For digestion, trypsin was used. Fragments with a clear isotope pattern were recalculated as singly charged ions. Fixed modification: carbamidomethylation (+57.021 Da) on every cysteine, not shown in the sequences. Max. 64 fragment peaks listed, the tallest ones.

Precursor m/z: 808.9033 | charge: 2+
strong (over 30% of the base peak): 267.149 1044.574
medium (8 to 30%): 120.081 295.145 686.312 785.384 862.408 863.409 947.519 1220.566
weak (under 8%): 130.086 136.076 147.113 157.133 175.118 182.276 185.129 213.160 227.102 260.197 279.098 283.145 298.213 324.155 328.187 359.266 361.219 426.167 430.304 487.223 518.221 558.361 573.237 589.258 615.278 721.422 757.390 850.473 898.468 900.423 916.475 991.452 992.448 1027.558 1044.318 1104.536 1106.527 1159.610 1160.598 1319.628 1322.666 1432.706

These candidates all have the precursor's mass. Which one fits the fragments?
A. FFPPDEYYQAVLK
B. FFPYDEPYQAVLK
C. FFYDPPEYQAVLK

C, sequence FFYDPPEYQAVLK. Ion types: b and y; matched: 9 for A, 10 for B and 14 for C.

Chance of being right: 99%
Peak assignments: imm. F = 120.081, y1-17 = 130.086, imm. Y = 136.076, y1 = 147.113, VL internal = 213.160, PE internal = 227.102, y2 = 260.197, a2 = 267.149, YD internal = 279.098, b2 = 295.145, PPE internal = 324.155, y3 = 359.266, y6^2+ = 361.219, FYD internal = 426.167, y4 = 430.304, PPEY internal = 487.223, y5 = 558.361, b4 = 573.237, PPEYQ internal = 615.278, PPEYQA internal = 686.312, y6 = 721.422, y7 = 850.473, y8 = 947.519, y9-17 = 1027.558, y9 = 1044.574, y10 = 1159.610, y11 = 1322.666